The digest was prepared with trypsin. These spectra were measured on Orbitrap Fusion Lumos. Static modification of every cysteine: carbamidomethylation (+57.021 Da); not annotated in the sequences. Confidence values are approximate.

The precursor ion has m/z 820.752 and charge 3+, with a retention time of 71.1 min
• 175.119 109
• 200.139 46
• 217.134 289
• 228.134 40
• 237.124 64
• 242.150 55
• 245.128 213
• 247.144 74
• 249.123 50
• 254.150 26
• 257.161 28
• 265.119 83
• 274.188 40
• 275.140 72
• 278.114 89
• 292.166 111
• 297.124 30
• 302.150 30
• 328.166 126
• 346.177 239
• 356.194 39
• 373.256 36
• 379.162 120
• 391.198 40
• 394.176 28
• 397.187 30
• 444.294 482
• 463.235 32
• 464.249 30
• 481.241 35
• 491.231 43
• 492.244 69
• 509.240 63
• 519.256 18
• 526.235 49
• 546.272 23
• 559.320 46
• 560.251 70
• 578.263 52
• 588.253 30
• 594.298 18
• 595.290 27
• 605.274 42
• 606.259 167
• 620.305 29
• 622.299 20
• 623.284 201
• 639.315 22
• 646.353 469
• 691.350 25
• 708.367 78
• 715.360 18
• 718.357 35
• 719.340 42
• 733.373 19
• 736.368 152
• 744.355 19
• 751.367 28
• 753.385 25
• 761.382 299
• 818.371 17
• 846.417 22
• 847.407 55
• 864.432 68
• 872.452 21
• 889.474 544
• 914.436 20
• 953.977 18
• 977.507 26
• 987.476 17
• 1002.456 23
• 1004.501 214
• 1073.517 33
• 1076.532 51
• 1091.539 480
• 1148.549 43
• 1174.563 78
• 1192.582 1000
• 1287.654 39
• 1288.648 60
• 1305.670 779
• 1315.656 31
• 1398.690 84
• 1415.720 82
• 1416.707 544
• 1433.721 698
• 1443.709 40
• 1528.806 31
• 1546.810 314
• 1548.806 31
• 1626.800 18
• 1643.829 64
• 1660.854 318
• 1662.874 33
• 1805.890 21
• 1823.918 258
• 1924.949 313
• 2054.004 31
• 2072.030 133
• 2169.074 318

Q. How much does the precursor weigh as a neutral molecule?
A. The value is 2459.234 Da, the product of (m/z − 1.00728) and 3.

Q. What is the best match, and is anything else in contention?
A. {"YKPFTYNIQLTSDKDSDAVVR": "99%"}

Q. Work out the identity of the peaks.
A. 175.119 = y1; 274.188 = y2; 373.256 = y3; 444.294 = y4; 559.320 = y5; 646.353 = y6; 761.382 = y7; 889.474 = y8; 1004.501 = y9; 1091.539 = y10; 546.272 = y10(2+); 1192.582 = y11; 1305.670 = y12; 1433.721 = y13; 1546.810 = y14; 1660.854 = y15; 1823.918 = y16; 1924.949 = y17; 2072.030 = y18; 691.350 = y18(3+); 2169.074 = y19; 292.166 = b2; 914.436 = b7; 257.161 = y2-17; 744.355 = y7-17; 872.452 = y8-17; 987.476 = y9-17; 1073.517 = y10-18; 1174.563 = y11-18; 1287.654 = y12-18; 1288.648 = y12-17; 1415.720 = y13-18; 1416.707 = y13-17; 708.367 = y13-18(2+); 1528.806 = y14-18; 1643.829 = y15-17; 953.977 = y17-18(2+); 1076.532 = y19-17(2+); 275.140 = b2-17; 519.256 = b4-17; 620.305 = b5-17; 200.139 = NI-28 internal; 217.134 = PF-28 internal; 228.134 = NI internal; 237.124 = TY-28 internal; 242.150 = IQ internal; 245.128 = PF internal; 249.123 = FT internal; 265.119 = TY internal; 278.114 = YN internal; 328.166 = PFT-18 internal; 346.177 = PFT internal; 356.194 = NIQ internal; 379.162 = TYN internal; 391.198 = YNI internal; 492.244 = TYNI internal; 509.240 = PFTY internal; 526.235 = FTYN internal; 623.284 = PFTYN internal; 736.368 = PFTYNI internal